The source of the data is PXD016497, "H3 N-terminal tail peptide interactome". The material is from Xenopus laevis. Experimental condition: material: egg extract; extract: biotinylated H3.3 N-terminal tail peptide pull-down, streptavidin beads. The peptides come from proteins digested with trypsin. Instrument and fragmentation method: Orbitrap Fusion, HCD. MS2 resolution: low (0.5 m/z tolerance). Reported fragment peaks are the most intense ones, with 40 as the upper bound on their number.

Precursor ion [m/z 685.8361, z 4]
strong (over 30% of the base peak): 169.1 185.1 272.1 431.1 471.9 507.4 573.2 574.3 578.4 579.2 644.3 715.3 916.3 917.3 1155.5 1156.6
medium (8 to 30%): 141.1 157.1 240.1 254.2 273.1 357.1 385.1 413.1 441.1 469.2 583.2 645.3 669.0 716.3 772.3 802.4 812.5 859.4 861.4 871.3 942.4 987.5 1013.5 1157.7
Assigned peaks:
y5: 573.2
y7: 715.3
y8: 802.4
y9: 859.4
y10: 916.3
y11: 987.5
b2: 185.1
b3: 272.1
b9: 772.3
b10: 871.3
b11: 942.4
b11(2+): 471.9
b12: 1013.5
b12(2+): 507.4
b3-H2O: 254.2
b4-H2O: 385.1
a2: 157.1
y13(2+) or b14(2+): 578.4
y6 or b7: 644.3
y13 or b14: 1155.5
y5 isotope: 574.3
Interpretation: LASMPSGGAVAAAASGGSAAPAAGGSAAPAEEK (prob. 0.90)
Modifications: none
Calculated monoisotopic mass: 2739.3134 Da
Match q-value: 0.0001
Protein match: Large ribosomal subunit protein P2 (rplp2.L, Q0IHG1)
Location: 62-94
Protein's organism: Xenopus laevis
Residues the ladder does not order: L1-A2, M4-A9, A13-A22, P29-K33